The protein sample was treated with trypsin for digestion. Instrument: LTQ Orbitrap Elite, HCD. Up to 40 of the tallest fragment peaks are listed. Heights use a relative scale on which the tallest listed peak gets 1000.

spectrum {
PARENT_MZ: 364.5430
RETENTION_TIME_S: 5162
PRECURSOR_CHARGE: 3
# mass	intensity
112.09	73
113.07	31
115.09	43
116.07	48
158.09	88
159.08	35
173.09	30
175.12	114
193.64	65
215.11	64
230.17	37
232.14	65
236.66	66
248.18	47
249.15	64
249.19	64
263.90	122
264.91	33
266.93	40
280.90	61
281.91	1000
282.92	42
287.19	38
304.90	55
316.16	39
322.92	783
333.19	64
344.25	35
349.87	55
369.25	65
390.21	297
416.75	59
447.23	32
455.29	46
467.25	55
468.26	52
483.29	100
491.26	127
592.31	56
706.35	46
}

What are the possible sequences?
(tmt)-RNTTGTGR
Reliability: 0.99

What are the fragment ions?
112.09 (immonium R-NH3), 158.09 (y1-NH3), 175.12 (y1), 193.64 (b1++), 215.11 (y2-NH3), 230.17 (intact tag), 232.14 (y2), 316.16 (y3-NH3), 333.19 (y3), 390.21 (y4), 483.29 (b2-NH3), 491.26 (y5), 592.31 (y6), 706.35 (y7)

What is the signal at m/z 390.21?
That peak, m/z 390.21, is y4: the last 4 residues (GTGR), charge 1+.

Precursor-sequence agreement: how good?
m/z (calc) = 364.5421; error = +2.3 ppm.

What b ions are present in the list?
b1.